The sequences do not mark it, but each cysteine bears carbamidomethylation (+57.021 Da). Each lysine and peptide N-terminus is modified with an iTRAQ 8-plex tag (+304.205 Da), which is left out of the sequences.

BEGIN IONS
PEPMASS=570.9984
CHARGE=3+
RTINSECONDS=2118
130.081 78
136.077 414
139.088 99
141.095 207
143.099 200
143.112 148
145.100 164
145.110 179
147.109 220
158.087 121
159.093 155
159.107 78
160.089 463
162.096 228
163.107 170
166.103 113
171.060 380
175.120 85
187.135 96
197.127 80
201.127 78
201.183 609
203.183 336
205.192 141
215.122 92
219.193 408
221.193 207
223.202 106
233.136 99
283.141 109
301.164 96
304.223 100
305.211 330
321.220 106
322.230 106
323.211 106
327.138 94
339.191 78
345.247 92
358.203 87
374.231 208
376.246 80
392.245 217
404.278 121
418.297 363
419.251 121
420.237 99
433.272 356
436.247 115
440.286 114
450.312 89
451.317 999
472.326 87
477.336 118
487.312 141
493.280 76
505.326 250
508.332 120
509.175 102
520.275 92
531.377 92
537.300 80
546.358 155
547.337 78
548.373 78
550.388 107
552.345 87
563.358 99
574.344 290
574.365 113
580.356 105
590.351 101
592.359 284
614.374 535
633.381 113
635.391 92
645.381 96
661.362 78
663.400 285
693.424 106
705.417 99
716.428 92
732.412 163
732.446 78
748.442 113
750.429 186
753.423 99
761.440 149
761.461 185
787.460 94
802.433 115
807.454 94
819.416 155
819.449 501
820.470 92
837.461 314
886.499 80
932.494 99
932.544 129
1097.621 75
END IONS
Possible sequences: {"SLSASSLFYK": "99%"}
Calculated monoisotopic mass: 1709.9813 Da; Cleavages seen: 9 of 9; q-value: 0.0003
Interpreted peaks:
136.077  imm. Y
305.211  intact tag
392.245  b1
451.317  y1
477.336  a2
487.312  b2-18
505.326  b2
574.344  b3-18
592.359  b3
614.374  y2
645.381  b4-18
663.400  b4
732.412  b5-18
750.429  b5
761.440  y3
819.449  b6-18
837.461  b6
932.544  b7-18
1097.621  b8

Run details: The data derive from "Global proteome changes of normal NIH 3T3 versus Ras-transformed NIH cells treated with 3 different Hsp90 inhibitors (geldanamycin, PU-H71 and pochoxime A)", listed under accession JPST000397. Taxon: Mus musculus. The sample: material: cultured fibroblast cells; time: 24 h treatment; medium: DMEM with 10% fetal bovine serum; mixed in run: normal NIH-3T3 and Ras-transformed NIH-3T3 cells treated with vehicle (DMSO), geldanamycin, PU-H71 or pochoxime A. Cleavage enzyme: trypsin. Note that the instrument was TripleTOF 5600.